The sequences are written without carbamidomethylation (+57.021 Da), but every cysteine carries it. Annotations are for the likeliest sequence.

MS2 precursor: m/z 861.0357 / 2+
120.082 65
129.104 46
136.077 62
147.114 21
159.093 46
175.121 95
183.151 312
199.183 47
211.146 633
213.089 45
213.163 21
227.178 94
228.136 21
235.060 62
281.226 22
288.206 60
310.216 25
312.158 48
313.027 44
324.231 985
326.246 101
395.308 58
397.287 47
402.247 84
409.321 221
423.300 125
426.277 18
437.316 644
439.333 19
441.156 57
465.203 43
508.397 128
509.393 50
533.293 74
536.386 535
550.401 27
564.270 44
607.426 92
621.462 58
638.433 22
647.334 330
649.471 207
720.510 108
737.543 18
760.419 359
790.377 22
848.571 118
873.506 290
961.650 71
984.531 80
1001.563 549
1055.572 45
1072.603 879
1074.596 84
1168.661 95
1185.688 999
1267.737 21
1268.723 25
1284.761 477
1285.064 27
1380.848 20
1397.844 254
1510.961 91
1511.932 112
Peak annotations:
mz,ion
175.121,y1
288.206,y2
402.247,y3
533.293,y4
647.334,y5
760.419,y6
873.506,y7
1001.563,y8
1072.603,y9
1185.688,y10
1284.761,y11
1397.844,y12
211.146,b2
324.231,b3
437.316,b4
536.386,b5
649.471,b6
720.510,b7
848.571,b8
961.650,b9
984.531,y8-NH3
1055.572,y9-NH3
1168.661,y10-NH3
1267.737,y11-NH3
183.151,a2
409.321,a4
199.183,internal-LL-CO
213.163,internal-LV
227.178,internal-LL
228.136,internal-IN
326.246,internal-LLV
397.287,internal-LVLA
426.277,internal-LAQL
439.333,internal-LLLV
Peptide: PLLLVLAQLINMNLR
ID confidence: 99%
Formula: C79H141N21O19S; Calculated monoisotopic mass: 1720.0433 Da; Intensity explained: 85%; Bonds covered: 13 of 14; Organism: Homo sapiens

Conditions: Sample source (organism): Homo sapiens. MS2 fragmentation method: HCD.